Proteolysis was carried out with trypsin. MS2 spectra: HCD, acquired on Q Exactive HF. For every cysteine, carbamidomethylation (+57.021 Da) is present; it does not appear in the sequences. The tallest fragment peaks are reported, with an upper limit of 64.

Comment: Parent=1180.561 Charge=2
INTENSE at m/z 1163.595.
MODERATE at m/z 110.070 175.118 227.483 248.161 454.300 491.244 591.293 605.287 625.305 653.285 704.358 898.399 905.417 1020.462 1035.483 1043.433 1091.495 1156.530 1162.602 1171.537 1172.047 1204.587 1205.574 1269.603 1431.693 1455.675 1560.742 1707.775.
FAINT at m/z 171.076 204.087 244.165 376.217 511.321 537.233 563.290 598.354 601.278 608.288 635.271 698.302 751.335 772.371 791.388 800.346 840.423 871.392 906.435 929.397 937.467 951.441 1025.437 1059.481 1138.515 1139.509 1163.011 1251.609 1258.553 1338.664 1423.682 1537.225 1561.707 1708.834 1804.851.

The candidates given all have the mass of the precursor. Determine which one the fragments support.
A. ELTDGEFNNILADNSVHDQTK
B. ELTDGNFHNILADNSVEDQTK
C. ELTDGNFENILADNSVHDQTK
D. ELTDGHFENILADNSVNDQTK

Candidate D, ELTDGHFENILADNSVNDQTK. The number of matched b and y ions is 5 for A, 5 for B, 5 for C and 21 for D.

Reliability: confident
Peaks accounted for: p-NH3²⁺ (1172.047); b(10) (1156.530); y(11) (1204.587); y(10) (1091.495); p-H2O²⁺ (1171.537); y(5) (605.287); b(11) (1269.603); b(6) (653.285); b(13) (1455.675); y(8) (905.417); y(2) (248.161); Imm-H (110.070); y(4) (491.244); y(9) (1020.462); b(9) (1043.433); y(14) (1560.742); y(13) (1431.693); y(6) (704.358); b(7) (800.346); y(3) (376.217); b(10)-NH3 (1139.509); b(8) (929.397); y(17)²⁺ (951.441); y(19)²⁺ (1059.481); y(7) (791.388); y(14)-NH3²⁺ (772.371); b(10)-H2O (1138.515); b(11)-H2O (1251.609); b(9)-H2O (1025.437); b(6)-H2O (635.271)